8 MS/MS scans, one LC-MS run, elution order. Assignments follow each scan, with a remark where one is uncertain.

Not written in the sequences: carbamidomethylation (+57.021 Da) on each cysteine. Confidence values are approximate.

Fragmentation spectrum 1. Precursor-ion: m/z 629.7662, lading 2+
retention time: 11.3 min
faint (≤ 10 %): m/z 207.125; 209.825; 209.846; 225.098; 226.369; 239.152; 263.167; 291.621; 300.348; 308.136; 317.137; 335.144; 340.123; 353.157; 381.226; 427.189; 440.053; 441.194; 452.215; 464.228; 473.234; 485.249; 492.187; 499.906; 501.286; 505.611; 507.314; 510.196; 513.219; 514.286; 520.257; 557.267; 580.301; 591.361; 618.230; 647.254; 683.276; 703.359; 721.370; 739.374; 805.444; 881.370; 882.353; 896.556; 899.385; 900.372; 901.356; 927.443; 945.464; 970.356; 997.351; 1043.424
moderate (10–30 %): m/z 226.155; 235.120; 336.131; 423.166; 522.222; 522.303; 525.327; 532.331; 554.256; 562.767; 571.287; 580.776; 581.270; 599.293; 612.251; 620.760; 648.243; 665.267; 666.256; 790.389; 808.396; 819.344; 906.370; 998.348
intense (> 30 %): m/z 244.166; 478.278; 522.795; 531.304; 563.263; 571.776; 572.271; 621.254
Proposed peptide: QSHSSSS(+79.97)PHPK
ID confidence: 70%
Other contenders: QSHSSS(+79.97)SPHPK [20%]
Precursor neutral mass: 1257.518 Da
Labelled peaks (first sequence): 244.166 -> y2 | 621.254 -> prec-NH3++ | 478.278 -> y4 | 620.760 -> prec-H2O++ | 226.155 -> y2-H2O | 522.222 -> y9++ | 906.370 -> y8 | 580.776 -> prec-H3PO4++ | 336.131 -> b3-NH3 | 423.166 -> b4-NH3 | 808.396 -> y8-H3PO4 | 819.344 -> y7 | 998.348 -> b9-NH3 | 997.351 -> b9-H2O | 513.219 -> y9-H2O++ | 945.464 -> y9-H3PO4 | 335.144 -> b3-H2O | 473.234 -> y9-H3PO4++ | 683.276 -> b7-H3PO4 | 510.196 -> b5-NH3 | 353.157 -> b3 | 381.226 -> y3 | 721.370 -> y7-H3PO4 | 1043.424 -> y9

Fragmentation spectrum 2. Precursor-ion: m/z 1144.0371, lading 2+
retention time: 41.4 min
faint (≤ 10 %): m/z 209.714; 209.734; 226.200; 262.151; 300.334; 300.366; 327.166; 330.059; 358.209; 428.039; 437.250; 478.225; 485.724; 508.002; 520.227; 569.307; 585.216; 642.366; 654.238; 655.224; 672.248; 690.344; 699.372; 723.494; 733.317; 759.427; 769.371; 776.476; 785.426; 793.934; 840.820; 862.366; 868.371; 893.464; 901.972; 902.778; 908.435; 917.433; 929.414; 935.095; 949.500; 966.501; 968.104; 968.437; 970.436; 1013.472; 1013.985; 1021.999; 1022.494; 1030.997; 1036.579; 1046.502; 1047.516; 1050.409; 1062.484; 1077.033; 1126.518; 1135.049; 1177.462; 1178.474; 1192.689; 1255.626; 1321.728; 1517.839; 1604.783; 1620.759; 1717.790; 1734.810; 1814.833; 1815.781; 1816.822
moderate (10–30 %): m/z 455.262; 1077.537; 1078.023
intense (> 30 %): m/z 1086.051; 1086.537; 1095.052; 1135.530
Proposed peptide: QEESES(+79.97)PVERPLKENPPNK
ID confidence: 98%
Mass error: +2.9 ppm | Precursor neutral mass: 2286.060 Da
Labelled peaks: 1095.052 -> prec-H3PO4++ | 1135.530 -> prec-NH3++ | 455.262 -> y4 | 759.427 -> y13++ | 1815.781 -> b15-NH3 | 1734.810 -> b15-H3PO4 | 1517.839 -> y13 | 868.371 -> b8-H3PO4 | 1022.494 -> b18-H3PO4++ isotope | 569.307 -> y5 | 437.250 -> y4-H2O | 901.972 -> y16-H3PO4++ | 1192.689 -> y10 | 1036.579 -> y9 | 1021.999 -> b18-H3PO4++ | 793.934 -> y14-H3PO4++ | 966.501 -> y17-H3PO4++ | 1321.728 -> y11 | 672.248 -> b6-H3PO4 | 585.216 -> b5-H2O | 1062.484 -> b18-NH3++ | 358.209 -> y3

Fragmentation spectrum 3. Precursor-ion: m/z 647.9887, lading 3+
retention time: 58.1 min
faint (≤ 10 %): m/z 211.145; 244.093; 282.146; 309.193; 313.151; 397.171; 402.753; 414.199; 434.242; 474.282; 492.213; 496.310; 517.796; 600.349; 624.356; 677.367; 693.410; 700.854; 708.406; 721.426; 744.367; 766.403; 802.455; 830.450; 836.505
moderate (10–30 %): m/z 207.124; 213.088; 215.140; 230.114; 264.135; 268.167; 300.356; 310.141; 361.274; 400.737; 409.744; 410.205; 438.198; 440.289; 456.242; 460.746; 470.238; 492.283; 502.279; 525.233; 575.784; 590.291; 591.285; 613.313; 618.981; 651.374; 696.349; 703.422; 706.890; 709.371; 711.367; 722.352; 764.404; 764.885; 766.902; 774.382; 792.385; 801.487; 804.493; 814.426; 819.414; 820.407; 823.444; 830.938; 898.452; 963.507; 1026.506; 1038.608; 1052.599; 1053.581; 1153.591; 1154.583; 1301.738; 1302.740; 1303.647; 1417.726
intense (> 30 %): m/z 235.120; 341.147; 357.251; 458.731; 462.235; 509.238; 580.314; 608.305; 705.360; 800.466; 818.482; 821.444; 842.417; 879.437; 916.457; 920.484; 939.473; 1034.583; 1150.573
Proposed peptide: SPPDQPAVPHPPPST(+79.97)PIK
ID confidence: 80%
Other contenders: SPPDQPAVPHPPPS(+79.97)TPIK [20%]
Precursor neutral mass: 1940.944 Da
Labelled peaks (first sequence): 916.457 -> y8 | 341.147 -> PDQ internal | 608.305 -> PDQPAV internal | 1150.573 -> y10 | 357.251 -> y3 | 818.482 -> y8-H3PO4 | 458.731 -> y8++ | 879.437 -> y16++ | 509.238 -> PDQPA internal | 764.885 -> y14-NH3++ | 819.414 -> y7 | 709.371 -> y13++ | 525.233 -> b5 | 1052.599 -> y10-H3PO4 | 1303.647 -> y12-NH3 | 792.385 -> b8 | 438.198 -> PPDQ internal | 618.981 -> y17+++ | 502.279 -> PAVPH internal | 722.352 -> y6 | 268.167 -> PAV internal | 1417.726 -> y13 | 410.205 -> y7++ | 898.452 -> y8-H2O | 774.382 -> b8-H2O | 310.141 -> PPD internal | 613.313 -> PHPPPS internal | 575.784 -> y10++ | 409.744 -> y8-H3PO4++ | 264.135 -> b3-H2O | 1026.506 -> b10 | 440.289 -> y4-H3PO4 | 282.146 -> b3 | 700.854 -> y13-NH3++ | 744.367 -> b15-H3PO4++ | 721.426 -> y7-H3PO4 | 830.450 -> y16-H3PO4++ | 313.151 -> y5++ | 397.171 -> b4

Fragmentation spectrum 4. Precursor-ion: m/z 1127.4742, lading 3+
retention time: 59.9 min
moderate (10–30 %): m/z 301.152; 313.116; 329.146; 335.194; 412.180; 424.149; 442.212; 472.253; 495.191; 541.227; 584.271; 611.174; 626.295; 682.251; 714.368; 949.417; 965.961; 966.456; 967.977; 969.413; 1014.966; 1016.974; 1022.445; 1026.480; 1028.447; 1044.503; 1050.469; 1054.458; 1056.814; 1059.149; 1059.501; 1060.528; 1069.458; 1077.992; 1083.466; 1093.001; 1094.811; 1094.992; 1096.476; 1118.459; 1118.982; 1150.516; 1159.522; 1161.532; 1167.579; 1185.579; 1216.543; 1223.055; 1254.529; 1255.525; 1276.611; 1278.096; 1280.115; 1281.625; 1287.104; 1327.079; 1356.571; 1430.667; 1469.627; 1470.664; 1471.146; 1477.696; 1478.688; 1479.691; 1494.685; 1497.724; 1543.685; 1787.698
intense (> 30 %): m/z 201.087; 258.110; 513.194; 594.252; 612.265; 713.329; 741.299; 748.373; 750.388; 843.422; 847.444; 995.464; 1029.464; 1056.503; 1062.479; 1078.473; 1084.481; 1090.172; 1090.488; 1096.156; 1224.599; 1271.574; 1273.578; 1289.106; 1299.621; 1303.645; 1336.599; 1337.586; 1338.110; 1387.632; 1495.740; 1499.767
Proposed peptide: AEGAS(+79.97)DVENNEGVTNHT(+79.97)PVNENVELEHSTK
ID confidence: 75%
Other contenders: AEGAS(+79.97)DVENNEGVT(+79.97)NHTPVNENVELEHSTK [20%]
Precursor neutral mass: 3379.401 Da
Labelled peaks (first sequence): 612.265 -> b7-H3PO4 | 1495.740 -> y13 | 201.087 -> b2 | 258.110 -> b3 | 513.194 -> b6-H3PO4 | 1299.621 -> y11 | 1084.481 -> y19-NH3++ | 843.422 -> y7 | 748.373 -> y13++ | 1271.574 -> y22++ | 966.456 -> y17-H3PO4++ isotope | 1093.001 -> y19++ | 472.253 -> y4 | 1327.079 -> y23-H2O++ | 611.174 -> b6 | 1287.104 -> y23-H3PO4++ | 1014.966 -> y17++ | 1185.579 -> y10 | 584.271 -> y5-NH3 | 965.961 -> y17-H3PO4++ | 1469.627 -> b15-H3PO4 | 1094.811 -> prec-H3PO4+++ | 1787.698 -> b17-H3PO4 | 1254.529 -> b13-H3PO4 | 329.146 -> b4 | 301.152 -> y5++ | 335.194 -> y3

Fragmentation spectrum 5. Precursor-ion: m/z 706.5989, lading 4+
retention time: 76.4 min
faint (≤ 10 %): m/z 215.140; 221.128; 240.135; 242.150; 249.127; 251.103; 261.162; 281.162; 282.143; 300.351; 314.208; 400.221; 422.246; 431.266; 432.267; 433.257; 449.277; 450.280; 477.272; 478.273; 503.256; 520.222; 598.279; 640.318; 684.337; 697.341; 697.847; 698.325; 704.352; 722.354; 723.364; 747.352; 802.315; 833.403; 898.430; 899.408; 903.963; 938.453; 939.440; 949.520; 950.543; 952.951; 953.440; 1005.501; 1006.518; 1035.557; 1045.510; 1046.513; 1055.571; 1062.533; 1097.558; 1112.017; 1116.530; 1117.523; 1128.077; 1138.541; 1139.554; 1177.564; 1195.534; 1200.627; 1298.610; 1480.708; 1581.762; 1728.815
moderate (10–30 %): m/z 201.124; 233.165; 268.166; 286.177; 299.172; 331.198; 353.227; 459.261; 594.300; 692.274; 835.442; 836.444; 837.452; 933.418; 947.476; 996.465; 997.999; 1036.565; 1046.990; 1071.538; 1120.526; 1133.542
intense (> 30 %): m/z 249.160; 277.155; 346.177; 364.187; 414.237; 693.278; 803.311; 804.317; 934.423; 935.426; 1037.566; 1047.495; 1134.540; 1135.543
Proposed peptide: NALTALFTSSGRPPSQPNTQDKT(+79.97)PSK
ID confidence: 85%
Mass error: +2.3 ppm | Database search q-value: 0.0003 | Precursor neutral mass: 2822.366 Da
Labelled peaks: 1047.495 -> y19++ isotope | 414.237 -> y4-H3PO4 | 299.172 -> b3 | 997.999 -> y19-H3PO4++ | 331.198 -> y3 | 1046.990 -> y19++ | 996.465 -> y18++ | 1120.526 -> y20++ | 947.476 -> y18-H3PO4++ | 1071.538 -> y20-H3PO4++ | 282.143 -> b3-NH3 | 1046.513 -> b11-NH3 | 698.325 -> y19+++ | 952.951 -> y17++ | 1112.017 -> y20-NH3++ | 598.279 -> y10++ | 903.963 -> y17-H3PO4++ | 281.162 -> b3-H2O | 1195.534 -> y10 | 400.221 -> b4 | 747.352 -> y20+++ | 1006.518 -> b10 | 1097.558 -> y10-H3PO4 | 1128.077 -> y21-H3PO4++

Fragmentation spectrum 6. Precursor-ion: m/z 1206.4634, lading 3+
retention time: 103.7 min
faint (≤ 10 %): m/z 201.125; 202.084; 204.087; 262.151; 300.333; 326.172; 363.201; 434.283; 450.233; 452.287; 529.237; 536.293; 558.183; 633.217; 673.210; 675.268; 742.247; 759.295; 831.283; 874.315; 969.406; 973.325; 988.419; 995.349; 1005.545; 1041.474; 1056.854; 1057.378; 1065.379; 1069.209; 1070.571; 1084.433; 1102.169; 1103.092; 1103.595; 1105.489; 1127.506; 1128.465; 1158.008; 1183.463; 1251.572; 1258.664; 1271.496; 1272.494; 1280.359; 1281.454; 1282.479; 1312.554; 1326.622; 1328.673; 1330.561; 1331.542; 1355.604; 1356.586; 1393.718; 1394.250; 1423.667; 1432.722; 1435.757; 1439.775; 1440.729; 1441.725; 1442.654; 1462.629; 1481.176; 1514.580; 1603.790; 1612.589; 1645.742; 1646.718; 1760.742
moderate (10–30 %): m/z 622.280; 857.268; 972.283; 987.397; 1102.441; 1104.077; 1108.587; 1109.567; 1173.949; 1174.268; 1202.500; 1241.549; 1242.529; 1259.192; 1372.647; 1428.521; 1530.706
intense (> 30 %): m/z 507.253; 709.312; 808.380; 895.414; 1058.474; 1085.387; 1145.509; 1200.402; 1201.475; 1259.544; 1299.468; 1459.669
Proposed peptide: RSSS(+79.97)EDDDLDVES(+79.97)DFDDASINSYSVSDGSTSR
ID confidence: 35%
Other contenders: RSS(+79.97)SEDDDLDVES(+79.97)DFDDASINSYSVSDGSTSR [30%]; RS(+79.97)SSEDDDLDVES(+79.97)DFDDASINSYSVSDGSTSR [30%]
Precursor neutral mass: 3616.368 Da
Labelled peaks (first sequence): 1259.544 -> y12 | 709.312 -> y7 | 895.414 -> y9 | 1145.509 -> y11 | 507.253 -> y5 | 1299.468 -> b11 | 1200.402 -> b10 | 1058.474 -> y10 | 1459.669 -> y14 | 1085.387 -> b9 | 808.380 -> y8 | 1372.647 -> y13 | 1102.441 -> b10-H3PO4 | 622.280 -> y6 | 1242.529 -> y12-NH3 | 1428.521 -> b12 | 972.283 -> b8 | 987.397 -> b9-H3PO4 | 857.268 -> b7 | 1530.706 -> y15 | 1241.549 -> y12-H2O | 1355.604 -> y13-NH3 | 874.315 -> b8-H3PO4 | 1645.742 -> y16 | 1760.742 -> y17 | 1330.561 -> b12-H3PO4 | 363.201 -> y3 | 201.125 -> SI internal | 1442.654 -> y14-NH3 | 450.233 -> y4 | 262.151 -> y2 | 1612.589 -> b14-H3PO4 | 1128.465 -> y11-NH3 | 742.247 -> b6 | 759.295 -> b7-H3PO4 | 1281.454 -> b11-H2O | 202.084 -> NS internal | 529.237 -> b5-H3PO4 | 995.349 -> b17-H3PO4++ | 1127.506 -> y11-H2O

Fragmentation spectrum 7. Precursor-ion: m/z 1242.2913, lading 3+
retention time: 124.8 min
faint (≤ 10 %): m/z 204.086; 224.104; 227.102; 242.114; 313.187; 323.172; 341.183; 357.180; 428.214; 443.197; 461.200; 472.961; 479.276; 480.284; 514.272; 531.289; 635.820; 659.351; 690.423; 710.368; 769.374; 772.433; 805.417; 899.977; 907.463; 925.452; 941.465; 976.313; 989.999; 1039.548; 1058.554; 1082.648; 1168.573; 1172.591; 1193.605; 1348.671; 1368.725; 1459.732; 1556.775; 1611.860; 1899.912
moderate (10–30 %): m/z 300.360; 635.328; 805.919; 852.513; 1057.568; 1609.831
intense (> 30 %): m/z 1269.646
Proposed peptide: ESFPVPTVLS(+79.97)PLPSPVVSSDPGSVPDGEVLQNELR
ID confidence: 60%
Other contenders: ESFPVPT(+79.97)VLSPLPSPVVSSDPGSVPDGEVLQNELR [15%]; ES(+79.97)FPVPTVLSPLPSPVVSSDPGSVPDGEVLQNELR [10%]
Precursor neutral mass: 3723.852 Da
Labelled peaks (first sequence): 1269.646 -> y11 | 1609.831 -> y15 | 1057.568 -> y9 | 635.328 -> y11++ | 805.919 -> y15++ isotope | 531.289 -> y4 | 805.417 -> y15++ | 1368.725 -> y12 | 772.433 -> y6 | 1172.591 -> y10 | 480.284 -> PSPVV internal | 224.104 -> PGS-H2O internal | 659.351 -> y5 | 461.200 -> b4 | 341.183 -> PGSV internal | 443.197 -> b4-H2O | 514.272 -> y4-NH3 | 357.180 -> NEL internal | 1039.548 -> b10-H3PO4 | 242.114 -> PGS internal

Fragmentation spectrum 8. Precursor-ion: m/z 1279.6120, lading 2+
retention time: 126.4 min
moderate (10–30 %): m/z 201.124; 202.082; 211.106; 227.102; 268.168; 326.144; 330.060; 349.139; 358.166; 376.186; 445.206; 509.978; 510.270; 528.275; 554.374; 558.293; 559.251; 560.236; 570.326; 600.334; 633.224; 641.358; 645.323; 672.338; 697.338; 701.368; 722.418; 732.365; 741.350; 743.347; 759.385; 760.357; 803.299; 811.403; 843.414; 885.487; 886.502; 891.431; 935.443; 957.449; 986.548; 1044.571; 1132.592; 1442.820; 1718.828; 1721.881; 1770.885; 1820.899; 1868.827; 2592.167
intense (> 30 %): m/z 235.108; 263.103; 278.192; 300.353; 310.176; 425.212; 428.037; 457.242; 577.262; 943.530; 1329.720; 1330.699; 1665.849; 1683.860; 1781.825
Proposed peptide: DFLNSLSPSTS(+79.97)PTSTPYLLFYK
ID confidence: 75%
Other contenders: DFLNSLSPS(+79.97)TSPTSTPYLLFYK [10%]; DFLNSLSPST(+79.97)SPTSTPYLLFYK [10%]
Precursor neutral mass: 2557.209 Da
Labelled peaks (first sequence): 943.530 -> y7 | 1329.720 -> y11 | 457.242 -> y3 | 1683.860 -> y15-H3PO4 | 1781.825 -> y15 | 577.262 -> b5 | 263.103 -> b2 | 235.108 -> a2 | 310.176 -> y2 | 570.326 -> y4 | 1044.571 -> y8 | 672.338 -> b6-H2O | 1770.885 -> y16-H3PO4 | 760.357 -> b7-NH3 | 376.186 -> b3 | 559.251 -> b5-H2O | 891.431 -> y15++ | 560.236 -> b5-NH3

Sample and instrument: The analysed material came from Homo sapiens. Recorded for this sample: strain: Jurkat (CD22BBz CAR clone) co-incubated with NALM6; material: cells; time: 15 min co-incubation; extract: phosphopeptides (TiO2 and Fe-NTA enrichment); fraction: high pH fraction 11. Peptides were produced with trypsin as the protease. Fragmentation: HCD; instrument: Q Exactive HF-X.